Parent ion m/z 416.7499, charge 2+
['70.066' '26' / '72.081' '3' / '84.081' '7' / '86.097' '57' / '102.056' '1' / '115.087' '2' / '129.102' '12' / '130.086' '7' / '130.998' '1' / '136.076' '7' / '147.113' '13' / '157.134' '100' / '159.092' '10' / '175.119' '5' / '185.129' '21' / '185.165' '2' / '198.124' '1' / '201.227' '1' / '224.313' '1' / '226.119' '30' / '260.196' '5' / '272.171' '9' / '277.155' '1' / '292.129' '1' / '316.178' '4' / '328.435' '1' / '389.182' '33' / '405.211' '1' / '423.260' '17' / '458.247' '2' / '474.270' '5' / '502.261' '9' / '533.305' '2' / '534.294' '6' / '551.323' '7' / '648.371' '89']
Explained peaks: a2 157.134 | y5 648.371 | imm(L/I) 86.097 | PQY internal 389.182 | PQ internal 226.119 | imm(P) 70.066 | b2 185.129 | y3 423.260 | y1 147.113 | y1-18 129.102 | y1-17 130.086 | imm(K-17) 84.081 | imm(Y) 136.076 | y4 551.323 | y4-17 534.294 | y2 260.196 | y5-17^2+ 316.178 | y4-18 533.305 | QY internal 292.129 | PQ-28 internal 198.124 | QYL internal 405.211 | YL internal 277.155
Suggested sequence: ALPQYLK (0.99)
PTMs: none
Formula: C40H65N9O10
Monoisotopic mass: 831.4854 Da
Precursor mass error: -0.2 ppm
Matched intensity: 90%
Protein: Alpha-S2-casein (CSN1S2, P02663)
Protein's organism: Bos taurus
Observed mass: 831.485 Da
Order taken from the database: A1-L2

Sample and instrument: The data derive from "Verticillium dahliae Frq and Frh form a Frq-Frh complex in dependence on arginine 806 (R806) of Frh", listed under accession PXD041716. Taxonomy: Verticillium dahliae JR2. Recorded for this sample: strain: JR2; material: mycelium; medium: simulated xylem medium; time: 2 days; extract: GFP pull-down eluate. Digestion protease: trypsin. MS/MS acquired on Q Exactive HF. Fragment peaks have been charge-reduced to 1+ wherever their charge could be determined.